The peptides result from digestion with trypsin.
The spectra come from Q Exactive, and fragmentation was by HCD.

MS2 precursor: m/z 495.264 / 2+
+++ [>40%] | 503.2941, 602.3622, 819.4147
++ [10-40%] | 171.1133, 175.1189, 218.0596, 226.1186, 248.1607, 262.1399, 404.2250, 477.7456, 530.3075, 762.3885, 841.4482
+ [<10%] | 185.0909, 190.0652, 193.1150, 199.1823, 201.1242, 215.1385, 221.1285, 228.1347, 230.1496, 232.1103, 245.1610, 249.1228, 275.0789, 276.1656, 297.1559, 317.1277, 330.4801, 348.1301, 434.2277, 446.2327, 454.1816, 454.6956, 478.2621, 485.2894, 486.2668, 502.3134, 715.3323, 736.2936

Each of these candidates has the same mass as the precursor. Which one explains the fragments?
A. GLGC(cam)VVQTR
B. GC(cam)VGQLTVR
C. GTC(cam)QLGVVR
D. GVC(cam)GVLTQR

GLGC(cam)VVQTR, labeled A.

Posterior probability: 0.99
Explained peaks: 171.1133 (b2); 175.1189 (y1); 190.0652 (int GC(cam)-CO); 218.0596 (int GC(cam)); 228.1347 (b3); 276.1656 (y2); 317.1277 (int GC(cam)V); 404.2250 (y3); 503.2941 (y4); 602.3622 (y5); 762.3885 (y6); 819.4147 (y7)